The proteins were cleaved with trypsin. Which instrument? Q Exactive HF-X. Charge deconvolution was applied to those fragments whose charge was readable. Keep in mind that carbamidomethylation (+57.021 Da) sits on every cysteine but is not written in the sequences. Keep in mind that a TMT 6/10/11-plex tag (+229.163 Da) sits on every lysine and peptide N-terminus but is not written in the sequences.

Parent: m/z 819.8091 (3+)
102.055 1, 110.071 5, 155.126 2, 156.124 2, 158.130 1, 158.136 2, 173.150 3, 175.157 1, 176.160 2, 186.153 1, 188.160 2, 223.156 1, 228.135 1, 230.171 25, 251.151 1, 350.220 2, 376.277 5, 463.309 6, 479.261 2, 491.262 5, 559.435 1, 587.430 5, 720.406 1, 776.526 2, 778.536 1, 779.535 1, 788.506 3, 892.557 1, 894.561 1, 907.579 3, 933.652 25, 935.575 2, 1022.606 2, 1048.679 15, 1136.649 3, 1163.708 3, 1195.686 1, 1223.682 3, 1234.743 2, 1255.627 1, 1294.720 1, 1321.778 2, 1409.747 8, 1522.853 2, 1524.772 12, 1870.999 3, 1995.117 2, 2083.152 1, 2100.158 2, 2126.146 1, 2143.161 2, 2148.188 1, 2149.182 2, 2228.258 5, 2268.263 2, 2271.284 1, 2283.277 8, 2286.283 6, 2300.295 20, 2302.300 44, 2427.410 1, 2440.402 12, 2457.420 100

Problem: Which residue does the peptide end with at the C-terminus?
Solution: K (lysine).

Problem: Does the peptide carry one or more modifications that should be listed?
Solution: No, none.

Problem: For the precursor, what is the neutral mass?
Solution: 2456.405 Da. Working: subtract the proton mass 1.00728 from the m/z, then multiply by 3.

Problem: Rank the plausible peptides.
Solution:
1. KSNFSNSADDIKSK | 0.99

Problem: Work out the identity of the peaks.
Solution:
* 223.156 = y2-18(2+)
* 230.171 = intact tag
* 376.277 = y1
* 463.309 = y2
* 559.435 = a1
* 587.430 = b1
* 788.506 = b3
* 907.579 = a4
* 933.652 = y4
* 935.575 = b4
* 1022.606 = b5
* 1048.679 = y5
* 1136.649 = b6
* 1163.708 = y6
* 1195.686 = a7
* 1223.682 = b7
* 1234.743 = y7
* 1294.720 = b8
* 1321.778 = y8
* 1409.747 = b9
* 1522.853 = y10
* 1524.772 = b10
* 1870.999 = y13
* 1995.117 = b12
* 2457.420 = precursor

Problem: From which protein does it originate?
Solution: Chromobox protein homolog 5 (CBX5, P45973), residues 91 to 104.

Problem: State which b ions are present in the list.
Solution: b1, b3, b4, b5, b6, b7, b8, b9, b10 and b12.